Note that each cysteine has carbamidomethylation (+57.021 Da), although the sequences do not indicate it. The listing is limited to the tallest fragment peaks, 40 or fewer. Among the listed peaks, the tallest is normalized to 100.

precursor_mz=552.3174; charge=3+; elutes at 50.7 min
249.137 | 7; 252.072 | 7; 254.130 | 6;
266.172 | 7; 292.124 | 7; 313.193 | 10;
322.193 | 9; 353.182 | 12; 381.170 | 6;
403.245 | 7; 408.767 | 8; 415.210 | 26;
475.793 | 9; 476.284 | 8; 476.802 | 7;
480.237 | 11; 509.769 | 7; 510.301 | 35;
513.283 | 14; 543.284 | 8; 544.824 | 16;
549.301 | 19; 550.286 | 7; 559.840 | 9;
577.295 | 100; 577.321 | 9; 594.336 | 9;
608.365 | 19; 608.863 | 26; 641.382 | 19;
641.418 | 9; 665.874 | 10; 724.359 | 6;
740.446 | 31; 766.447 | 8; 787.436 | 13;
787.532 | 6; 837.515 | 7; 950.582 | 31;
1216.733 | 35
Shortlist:
1) GAPVDPPAPLVLIMHK, 90%
Modifications: none | Elemental formula: C77H127N19O19S | Mass error: +1.7 ppm | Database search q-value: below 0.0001 | From protein: Pseudouridine synthase (CCNA_01915, A0A0H3C9F0) | Neutral mass: 1653.930 Da | Order taken from the database: G1-V4, P7-A8, P9-L10, M14-K16
Peak assignments: 415.210 = y3 +MHK, 641.382 = y5 +LI, 740.446 = y6 +V, 950.582 = y8 +PL, 475.793 = y8²⁺, 559.840 = y10²⁺ +PA, 608.365 = y11²⁺ +P, 665.874 = y12²⁺ +D, 476.284 = int(PPAPL), 577.295 = int(PVDPPA), 608.863 = y11²⁺ iso1

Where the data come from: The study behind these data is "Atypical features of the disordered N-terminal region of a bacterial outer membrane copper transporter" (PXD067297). Source organism: Caulobacter vibrioides NA1000. Enzyme: trypsin. Instrument = timsTOF Pro.